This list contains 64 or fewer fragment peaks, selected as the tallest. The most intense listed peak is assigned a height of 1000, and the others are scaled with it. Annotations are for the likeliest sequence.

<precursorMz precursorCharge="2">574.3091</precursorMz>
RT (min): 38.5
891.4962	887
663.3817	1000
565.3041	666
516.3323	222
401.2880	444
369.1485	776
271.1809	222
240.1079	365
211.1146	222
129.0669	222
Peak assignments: 271.1809 = y(2)-NH3, 401.2880 = y(3), 565.3041 = precursor-H2O++, 663.3817 = y(5), 891.4962 = y(7)
Proposed sequence: QQEVFDLIR [good, 90%]
Modified residues: none | Mass error: +0.3 ppm | Explained intensity: 64% | Protein: LexA repressor (lexA, P0A7C4) | Measured neutral mass: 1146.604 Da | Order not fixed by the main ion series: E3-V4, F5-D6, L7-R9

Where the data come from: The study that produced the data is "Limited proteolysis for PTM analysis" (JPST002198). A mycobacterial DNA-binding protein with a long lysine-rich intrinsically disordered region was analysed for post-translational modifications by limited trypsin proteolysis. The native mycobacterial protein was compared with a recombinant version expressed in E. coli, which lacked the lysine methylation. Enzyme used for proteolysis: trypsin. Spectrometer: TripleTOF 5600.